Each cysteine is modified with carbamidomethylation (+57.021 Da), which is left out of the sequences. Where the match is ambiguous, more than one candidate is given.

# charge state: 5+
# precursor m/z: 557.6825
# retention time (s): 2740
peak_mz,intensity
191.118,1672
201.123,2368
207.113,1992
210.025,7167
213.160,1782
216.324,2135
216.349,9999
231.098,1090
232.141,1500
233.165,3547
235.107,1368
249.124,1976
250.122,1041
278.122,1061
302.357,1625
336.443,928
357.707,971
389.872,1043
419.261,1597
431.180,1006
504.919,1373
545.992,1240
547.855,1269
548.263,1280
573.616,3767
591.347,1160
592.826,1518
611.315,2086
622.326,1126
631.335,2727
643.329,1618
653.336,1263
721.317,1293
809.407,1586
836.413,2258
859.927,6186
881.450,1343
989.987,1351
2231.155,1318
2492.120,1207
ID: VLSLDDYFITEVEKEEKDPDSGKK, very likely, 90%
Modifications: none | Chemical formula: C123H194N28O45 | Calculated monoisotopic mass: 2783.3753 Da | Precursor mass error: +0.3 ppm | Share of listed intensity explained: 29% | Bonds covered: 8 of 23 | Protein match: YLP motif-containing protein 1 (YLPM1, P49750) | Species: Homo sapiens | Order not fixed by the main ion series: V1-L2, S3-D6, E11-D18, P19-D20, S21-K24
Ions assigned:
- y15++, 859.927
- y15+++, 573.616
- y6+, 631.335
- y16+++, 611.315
- b2+, 213.160
- b6+, 643.329
- y4+, 419.261
- y14++, 809.407
- y17++, 989.987
- int SLDD, 431.180

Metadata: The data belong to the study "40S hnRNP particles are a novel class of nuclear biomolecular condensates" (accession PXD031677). Taxon: Homo sapiens. The sample was digested using trypsin.